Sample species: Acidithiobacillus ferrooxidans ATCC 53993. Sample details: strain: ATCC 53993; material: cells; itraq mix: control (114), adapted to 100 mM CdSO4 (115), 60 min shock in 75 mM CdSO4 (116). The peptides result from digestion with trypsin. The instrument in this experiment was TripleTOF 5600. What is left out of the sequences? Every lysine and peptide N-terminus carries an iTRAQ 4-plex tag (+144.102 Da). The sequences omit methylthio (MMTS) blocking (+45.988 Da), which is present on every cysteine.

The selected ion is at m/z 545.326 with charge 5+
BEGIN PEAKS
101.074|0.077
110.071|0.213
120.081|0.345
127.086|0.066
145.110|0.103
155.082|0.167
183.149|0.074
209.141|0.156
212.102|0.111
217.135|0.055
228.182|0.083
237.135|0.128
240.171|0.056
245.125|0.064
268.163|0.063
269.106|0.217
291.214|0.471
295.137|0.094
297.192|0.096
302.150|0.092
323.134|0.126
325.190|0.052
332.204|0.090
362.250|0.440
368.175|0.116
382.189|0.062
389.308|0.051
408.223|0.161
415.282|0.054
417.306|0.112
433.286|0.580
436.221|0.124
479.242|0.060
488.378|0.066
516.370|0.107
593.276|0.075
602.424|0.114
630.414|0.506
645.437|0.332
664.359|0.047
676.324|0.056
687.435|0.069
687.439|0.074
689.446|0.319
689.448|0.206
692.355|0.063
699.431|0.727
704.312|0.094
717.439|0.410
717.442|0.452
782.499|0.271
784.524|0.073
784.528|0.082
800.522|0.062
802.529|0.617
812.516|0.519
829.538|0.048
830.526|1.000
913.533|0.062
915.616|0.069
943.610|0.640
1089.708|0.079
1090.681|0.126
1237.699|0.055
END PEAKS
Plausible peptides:
1. KVNSLIFPGLQGGPLMHVIAAK	firm
Mods: only the fixed ones | Explained intensity: 77% | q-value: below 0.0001 | From protein: Serine hydroxymethyltransferase (glyA, B5ELV3) | Protein positions: 249-270 | Species: Acidithiobacillus ferrooxidans | Precursor neutral mass: 2721.594 Da | Residues whose order the peaks leave open: P8-Q11, G12-L15, V18-I19
Peak labels: y1 at 291.214, y2 at 362.250, y3 at 433.286, y5 at 645.437, y6 at 782.499, y7 at 913.533, y11 at 1237.699, b1 at 417.306, b2 at 516.370, b3 at 630.414, b4 at 717.442, b5 at 830.526, b6 at 943.610, b7 at 1090.681, b4-H2O at 699.431, b5-H2O at 812.516, a1 at 389.308, a2 at 488.378, a3 at 602.424, a4 at 689.448, a5 at 802.529, a6 at 915.616, internal PG-CO at 127.086, internal PG at 155.082, internal GGP at 212.102, internal HV at 237.135, internal FP at 245.125, internal PGL at 268.163, internal MH at 269.106, internal FPG at 302.150, internal MHV at 368.175, internal LMH at 382.189, internal PLMH at 479.242, H immonium at 110.071, F immonium at 120.081, whole tag at 145.110